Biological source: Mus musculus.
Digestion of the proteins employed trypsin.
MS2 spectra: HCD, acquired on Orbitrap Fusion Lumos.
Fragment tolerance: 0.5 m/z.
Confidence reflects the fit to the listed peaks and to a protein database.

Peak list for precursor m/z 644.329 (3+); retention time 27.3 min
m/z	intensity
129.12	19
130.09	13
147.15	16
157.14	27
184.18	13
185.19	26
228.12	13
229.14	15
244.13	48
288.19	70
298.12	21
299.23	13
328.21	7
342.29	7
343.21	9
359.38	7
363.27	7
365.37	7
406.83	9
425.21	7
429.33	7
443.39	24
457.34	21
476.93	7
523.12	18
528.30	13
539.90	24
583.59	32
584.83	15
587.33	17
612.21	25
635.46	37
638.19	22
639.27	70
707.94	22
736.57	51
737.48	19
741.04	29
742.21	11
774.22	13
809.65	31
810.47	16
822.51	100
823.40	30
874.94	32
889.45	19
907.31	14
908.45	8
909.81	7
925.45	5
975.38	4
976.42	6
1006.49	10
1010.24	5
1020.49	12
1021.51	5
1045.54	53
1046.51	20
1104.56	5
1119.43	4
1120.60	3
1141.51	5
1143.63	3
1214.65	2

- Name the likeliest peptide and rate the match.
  {"RQGSFSEDVISHKGDLR": 0.99}

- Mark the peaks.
  y2 288.19
y6^2 363.27
y7^2 406.83
y8 925.45
b3 342.29
b4 429.33
b8 907.31
b9 1006.49
b10 1119.43
b13^2 736.57
b15^2 822.51
y1-H2O 157.14
b7-H2O 774.22
b8-H2O 889.45
a1 129.12
b8 isotope 908.45
b10 isotope 1120.60

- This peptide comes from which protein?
  Microtubule-actin cross-linking factor 1, isoforms 1/2/3/4 (Macf1, Q9QXZ0), residues 3886 to 3902.

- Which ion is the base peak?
  Peak at m/z 822.51, assigned b15^2: the first 15 residues (RQGSFSEDVISHKGD), charge 2+.

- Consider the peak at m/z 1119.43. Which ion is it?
  The ion b10 accounts for m/z 1119.43: the first 10 residues (RQGSFSEDVI), charge 1+.

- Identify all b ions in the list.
  b3, b4, b8, b9, b10, b13 and b15.